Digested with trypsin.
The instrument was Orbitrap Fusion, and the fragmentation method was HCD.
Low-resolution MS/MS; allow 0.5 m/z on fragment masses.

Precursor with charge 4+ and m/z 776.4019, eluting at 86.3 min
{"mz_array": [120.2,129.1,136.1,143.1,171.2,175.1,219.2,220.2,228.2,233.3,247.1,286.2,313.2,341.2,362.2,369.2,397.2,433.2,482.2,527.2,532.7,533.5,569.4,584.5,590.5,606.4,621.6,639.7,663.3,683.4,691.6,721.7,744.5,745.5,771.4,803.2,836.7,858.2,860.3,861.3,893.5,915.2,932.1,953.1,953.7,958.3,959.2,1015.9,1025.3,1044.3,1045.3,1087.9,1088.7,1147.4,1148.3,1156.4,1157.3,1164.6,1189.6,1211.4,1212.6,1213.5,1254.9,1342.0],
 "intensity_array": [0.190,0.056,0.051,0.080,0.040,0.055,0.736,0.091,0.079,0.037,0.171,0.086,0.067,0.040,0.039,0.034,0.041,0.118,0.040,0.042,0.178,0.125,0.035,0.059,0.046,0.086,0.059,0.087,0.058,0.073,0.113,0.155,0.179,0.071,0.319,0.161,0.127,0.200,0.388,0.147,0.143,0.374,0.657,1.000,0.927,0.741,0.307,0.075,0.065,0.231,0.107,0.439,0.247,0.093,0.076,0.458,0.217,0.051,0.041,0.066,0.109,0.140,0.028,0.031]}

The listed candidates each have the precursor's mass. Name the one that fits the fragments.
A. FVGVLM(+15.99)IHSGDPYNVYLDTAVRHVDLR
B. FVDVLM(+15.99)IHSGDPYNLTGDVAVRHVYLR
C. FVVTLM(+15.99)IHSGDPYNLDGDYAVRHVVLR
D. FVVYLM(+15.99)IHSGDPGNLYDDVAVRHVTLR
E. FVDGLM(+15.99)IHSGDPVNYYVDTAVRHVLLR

Choice E (FVDGLM(+15.99)IHSGDPVNYYVDTAVRHVLLR). For the b and y ions, the match counts are 6 for A, 9 for B, 4 for C, 6 for D and 21 for E.

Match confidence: secure
Labelled peaks: {"y25+++": 953.1, "b17-H2O++": 953.7, "y16++": 958.3, "a2+": 219.2, "y20++": 1156.4, "y19++": 1087.9, "y14++": 860.3, "y20+++": 771.4, "y18++": 1044.3, "y22+++": 858.2, "immonium F": 120.2, "y9++": 532.7, "b2+": 247.1, "y13++": 803.2, "y12++": 721.7, "y21++": 1212.6, "y17++": 1015.9, "y1+": 175.1, "immonium Y": 136.1, "y10++": 590.5, "b3+": 362.2}